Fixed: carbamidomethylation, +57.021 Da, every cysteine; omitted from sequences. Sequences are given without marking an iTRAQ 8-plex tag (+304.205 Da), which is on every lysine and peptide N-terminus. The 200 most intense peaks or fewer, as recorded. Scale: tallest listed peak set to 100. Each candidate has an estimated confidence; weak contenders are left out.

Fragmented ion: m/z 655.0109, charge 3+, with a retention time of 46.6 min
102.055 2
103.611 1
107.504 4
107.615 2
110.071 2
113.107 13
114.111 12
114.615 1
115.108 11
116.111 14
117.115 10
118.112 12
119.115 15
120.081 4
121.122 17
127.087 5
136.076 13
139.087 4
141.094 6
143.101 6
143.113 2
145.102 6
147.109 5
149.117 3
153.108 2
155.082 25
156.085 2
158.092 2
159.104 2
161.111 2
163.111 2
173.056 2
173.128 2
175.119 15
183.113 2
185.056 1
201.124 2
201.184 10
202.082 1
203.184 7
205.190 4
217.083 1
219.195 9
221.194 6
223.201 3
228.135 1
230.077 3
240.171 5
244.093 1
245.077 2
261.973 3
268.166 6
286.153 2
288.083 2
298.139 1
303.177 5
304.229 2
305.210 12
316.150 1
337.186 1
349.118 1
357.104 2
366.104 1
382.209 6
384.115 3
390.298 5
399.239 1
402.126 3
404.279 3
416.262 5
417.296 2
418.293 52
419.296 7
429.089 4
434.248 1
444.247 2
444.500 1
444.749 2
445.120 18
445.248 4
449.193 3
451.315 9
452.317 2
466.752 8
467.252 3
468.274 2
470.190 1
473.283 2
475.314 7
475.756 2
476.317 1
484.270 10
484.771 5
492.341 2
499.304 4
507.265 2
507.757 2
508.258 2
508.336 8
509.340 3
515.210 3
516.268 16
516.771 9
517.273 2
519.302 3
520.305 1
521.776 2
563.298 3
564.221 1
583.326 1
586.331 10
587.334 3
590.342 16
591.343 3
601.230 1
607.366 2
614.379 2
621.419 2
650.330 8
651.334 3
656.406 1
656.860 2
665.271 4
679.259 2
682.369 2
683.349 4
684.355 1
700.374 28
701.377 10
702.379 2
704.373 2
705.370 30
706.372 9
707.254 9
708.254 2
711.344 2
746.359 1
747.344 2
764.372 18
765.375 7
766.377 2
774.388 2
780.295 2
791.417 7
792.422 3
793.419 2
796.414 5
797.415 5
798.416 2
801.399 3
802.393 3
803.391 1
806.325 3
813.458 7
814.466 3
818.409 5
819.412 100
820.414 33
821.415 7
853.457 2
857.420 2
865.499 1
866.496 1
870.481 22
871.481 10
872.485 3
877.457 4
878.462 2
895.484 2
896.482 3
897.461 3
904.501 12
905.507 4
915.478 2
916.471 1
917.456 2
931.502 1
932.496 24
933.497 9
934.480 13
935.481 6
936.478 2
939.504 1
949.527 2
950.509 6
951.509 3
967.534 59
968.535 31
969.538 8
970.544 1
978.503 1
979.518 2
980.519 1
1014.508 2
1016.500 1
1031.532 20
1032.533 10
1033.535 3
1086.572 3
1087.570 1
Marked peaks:
| m/z | ion |
|---|---|
| 175.119 | y1 |
| 303.177 | y2 |
| 416.262 | y3 |
| 563.298 | y4 |
| 650.330 | y5 |
| 764.372 | y6 |
| 877.457 | y7 |
| 934.480 | y8 |
| 1031.532 | y9 |
| 516.268 | y9++ |
| 418.293 | b1 |
| 475.314 | b2 |
| 590.342 | b3 |
| 705.370 | b4 |
| 819.412 | b5 |
| 932.496 | b6 |
| 1086.572 | b8 |
| 158.092 | y1-NH3 |
| 286.153 | y2-NH3 |
| 399.239 | y3-NH3 |
| 499.304 | y4-CH4SO |
| 586.331 | y5-CH4SO |
| 700.374 | y6-CH4SO |
| 746.359 | y6-H2O |
| 747.344 | y6-NH3 |
| 813.458 | y7-CH4SO |
| 870.481 | y8-CH4SO |
| 917.456 | y8-NH3 |
| 967.534 | y9-CH4SO |
| 1014.508 | y9-NH3 |
| 484.270 | y9-CH4SO++ |
| 507.265 | y9-H2O++ |
| 507.757 | y9-NH3++ |
| 801.399 | b5-H2O |
| 915.478 | b6-NH3 |
| 390.298 | a1 |
| 791.417 | a5 |
| 904.501 | a6 |
| 127.087 | internal-PG-CO |
| 155.082 | internal-PG |
| 173.056 | internal-GD |
| 202.082 | internal-NS |
| 228.135 | internal-NL |
| 230.077 | internal-DN |
| 268.166 | internal-LPG |
| 288.083 | internal-GDD |
| 349.118 | internal-NSM[Oxidation] |
| 382.209 | internal-NLPG |
| 402.126 | internal-GDDN |
| 305.210 | intact tag |
| 113.107 | reporter ion |
| 114.111 | reporter ion |
| 115.108 | reporter ion |
| 116.111 | reporter ion |
| 117.115 | reporter ion |
| 118.112 | reporter ion |
| 119.115 | reporter ion |
| 121.122 | reporter ion |
| 156.085 | internal-PG iso1 |
| 419.296 | b1 iso1 |
| 476.317 | b2 iso1 |
| 484.771 | y9-CH4SO++ iso1 |
| 508.258 | y9-NH3++ iso1 |
| 516.771 | y9++ iso1 |
| 517.273 | y9++ iso2 |
| 587.334 | y5-CH4SO iso1 |
| 591.343 | b3 iso1 |
| 651.334 | y5 iso1 |
| 701.377 | y6-CH4SO iso1 |
| 702.379 | y6-CH4SO iso2 |
| 706.372 | b4 iso1 |
| 765.375 | y6 iso1 |
| 766.377 | y6 iso2 |
| 792.422 | a5 iso1 |
| 793.419 | a5 iso2 |
| 802.393 | b5-H2O iso1 |
| 803.391 | b5-H2O iso2 |
| 814.466 | y7-CH4SO iso1 |
| 820.414 | b5 iso1 |
| 821.415 | b5 iso2 |
| 871.481 | y8-CH4SO iso1 |
| 872.485 | y8-CH4SO iso2 |
| 878.462 | y7 iso1 |
| 905.507 | a6 iso1 |
| 916.471 | b6-NH3 iso1 |
| 933.497 | b6 iso1 |
| 935.481 | y8 iso1 |
| 936.478 | y8 iso2 |
| 968.535 | y9-CH4SO iso1 |
| 969.538 | y9-CH4SO iso2 |
| 970.544 | y9-CH4SO iso3 |
| 1032.533 | y9 iso1 |
| 1033.535 | y9 iso2 |
| 1087.570 | b8 iso1 |
Possible sequences:
1. IGDDNLPGINSM[Oxidation]LQR | 99%
Mods: oxidation on M12 | Chemical formula: C75[13C]7H139N24[15N]O28S | Share of listed intensity explained: 73% | Cleavages seen: 14 of 14 | Protein match: Microtubule-associated protein 1B (Map1b, P15205)

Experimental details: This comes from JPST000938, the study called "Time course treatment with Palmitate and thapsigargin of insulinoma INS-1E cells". This sample is of Rattus rattus origin. Sample conditions: material: INS-1E insulinoma cells; strain: INS-1E. The peptides come from proteins digested with trypsin. Spectra were acquired by HCD fragmentation; the instrument was LTQ Orbitrap Velos.